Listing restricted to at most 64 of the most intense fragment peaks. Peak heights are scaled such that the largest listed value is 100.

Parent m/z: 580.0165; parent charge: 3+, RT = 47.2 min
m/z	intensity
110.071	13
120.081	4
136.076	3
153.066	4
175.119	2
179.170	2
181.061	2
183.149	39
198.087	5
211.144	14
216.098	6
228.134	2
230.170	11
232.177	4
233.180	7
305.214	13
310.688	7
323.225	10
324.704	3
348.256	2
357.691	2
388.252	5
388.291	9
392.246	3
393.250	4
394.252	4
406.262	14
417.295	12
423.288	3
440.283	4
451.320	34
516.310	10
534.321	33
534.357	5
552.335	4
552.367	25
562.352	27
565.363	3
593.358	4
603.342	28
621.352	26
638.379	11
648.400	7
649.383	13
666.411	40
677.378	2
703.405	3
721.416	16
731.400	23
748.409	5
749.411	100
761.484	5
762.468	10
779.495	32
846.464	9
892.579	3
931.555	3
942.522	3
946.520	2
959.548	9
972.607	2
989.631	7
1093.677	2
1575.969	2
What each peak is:
y1 +K[+304.2071]: 451.32
y2 +T: 552.37
y3 +N: 666.41
y4 +L: 779.50
y5 +I: 892.58
y6 +P: 989.63
b1 +[+304.2071]-T: 406.26
b2 +Q: 534.32
b3 +S: 621.35
b4 +Q: 749.41
b5 +P: 846.46
b6 +I: 959.55
y2-H2O: 534.36
y3-H2O: 648.40
y3-NH3: 649.38
y3-H2O++: 324.70
y4-H2O: 761.48
y4-NH3: 762.47
y6-NH3: 972.61
b2-H2O: 516.31
b3-H2O: 603.34
b4-H2O: 731.40
b6-NH3: 942.52
a3: 593.36
a4: 721.42
a6: 931.56
int PI-CO: 183.15
int QS-H2O: 198.09
int PI: 211.14
int QS: 216.10
int LN: 228.13
cleaved tag: 305.21
Proposed peptides: {"[+304.2071]-TQSQPILNTK[+304.2071]": 0.99}
Mods: a TMTpro tag on the N-terminus and a TMTpro tag on K10 | Elemental formula: C64[13C]14H134N16[15N]4O23 | Theoretical neutral mass: 1737.0282 Da | Cleavages seen: 9 of 9 | Species: Rattus norvegicus | Neutral mass: 1737.028 Da | Residues whose order the peaks leave open: none

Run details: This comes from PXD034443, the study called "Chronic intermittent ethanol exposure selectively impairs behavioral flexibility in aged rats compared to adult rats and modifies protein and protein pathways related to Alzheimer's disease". Biological source: Rattus norvegicus. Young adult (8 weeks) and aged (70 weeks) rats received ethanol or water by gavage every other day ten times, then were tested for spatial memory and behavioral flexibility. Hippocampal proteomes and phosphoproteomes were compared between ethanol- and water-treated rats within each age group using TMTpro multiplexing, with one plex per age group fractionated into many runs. Protease: trypsin. Measured on Q Exactive HF.